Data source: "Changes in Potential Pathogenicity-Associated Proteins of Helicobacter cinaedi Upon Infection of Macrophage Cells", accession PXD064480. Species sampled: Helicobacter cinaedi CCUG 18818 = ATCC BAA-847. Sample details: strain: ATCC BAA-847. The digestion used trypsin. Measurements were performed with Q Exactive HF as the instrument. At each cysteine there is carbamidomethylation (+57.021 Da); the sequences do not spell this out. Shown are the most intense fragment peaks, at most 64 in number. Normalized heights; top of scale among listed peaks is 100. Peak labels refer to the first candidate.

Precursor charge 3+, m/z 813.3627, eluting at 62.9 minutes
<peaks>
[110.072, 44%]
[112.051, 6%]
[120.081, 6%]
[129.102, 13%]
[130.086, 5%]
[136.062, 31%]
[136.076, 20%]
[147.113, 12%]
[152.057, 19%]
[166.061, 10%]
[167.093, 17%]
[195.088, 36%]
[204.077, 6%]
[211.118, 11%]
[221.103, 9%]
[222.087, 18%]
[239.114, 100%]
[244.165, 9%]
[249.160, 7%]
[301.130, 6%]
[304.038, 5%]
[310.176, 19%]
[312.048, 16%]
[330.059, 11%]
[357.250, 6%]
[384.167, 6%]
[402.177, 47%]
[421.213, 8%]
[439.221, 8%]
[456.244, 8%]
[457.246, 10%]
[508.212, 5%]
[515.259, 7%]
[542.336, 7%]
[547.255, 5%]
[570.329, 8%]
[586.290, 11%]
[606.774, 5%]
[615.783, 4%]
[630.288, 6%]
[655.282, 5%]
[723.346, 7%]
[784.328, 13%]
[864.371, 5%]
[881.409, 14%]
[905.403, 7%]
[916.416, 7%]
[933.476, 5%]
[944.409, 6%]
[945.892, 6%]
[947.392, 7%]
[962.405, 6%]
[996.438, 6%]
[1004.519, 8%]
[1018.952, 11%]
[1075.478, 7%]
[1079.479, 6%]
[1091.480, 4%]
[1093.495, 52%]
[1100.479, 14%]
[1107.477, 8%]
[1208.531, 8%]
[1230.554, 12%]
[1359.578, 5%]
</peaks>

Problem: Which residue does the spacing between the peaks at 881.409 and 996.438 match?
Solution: Gap of 115.029 observed, consistent with residue mass 115.027 for aspartate (D).

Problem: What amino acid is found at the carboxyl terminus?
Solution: It is lysine (K).

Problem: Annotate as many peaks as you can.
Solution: 147.113 = y1 | 310.176 = y2 | 439.221 = y3 | 586.290 = y4 | 723.346 = y5 | 881.409 = y7 | 996.438 = y8 | 1093.495 = y9 | 547.255 = y9^2 | 1230.554 = y10 | 615.783 = y10^2 | 1359.578 = y11 | 962.405 = y16^2 | 1018.952 = y17^2 | 1100.479 = y18^2 | 239.114 = b2 | 402.177 = b3 | 515.259 = b4 | 630.288 = b5 | 916.416 = b8 | 1079.479 = b9 | 1208.531 = b10 | 129.102 = y1-H2O | 130.086 = y1-NH3 | 421.213 = y3-H2O | 1075.478 = y9-H2O | 606.774 = y10-H2O^2 | 1091.480 = y18-H2O^2 | 221.103 = b2-H2O | 384.167 = b3-H2O | 211.118 = a2 | 301.130 = internal HY | 508.212 = internal PDSAH | 655.282 = internal PDSAHF | 110.072 = immonium H | 120.081 = immonium F | 136.076 = immonium Y

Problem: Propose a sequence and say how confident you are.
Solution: {"THYLDTANYEHPDSAHFEYK": 0.99}

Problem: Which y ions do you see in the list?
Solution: y1, y2, y3, y4, y5, y7, y8, y9, y10, y11, y16, y17 and y18.

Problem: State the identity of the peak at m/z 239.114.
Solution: m/z 239.114 is identified as b2, representing the first 2 residues (TH), charge 1+.

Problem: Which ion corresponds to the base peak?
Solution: At m/z 239.114: b2, corresponding to the first 2 residues (TH), charge 1+.

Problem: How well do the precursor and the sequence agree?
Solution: We calculate m/z 813.3610, so the error is +2.1 ppm.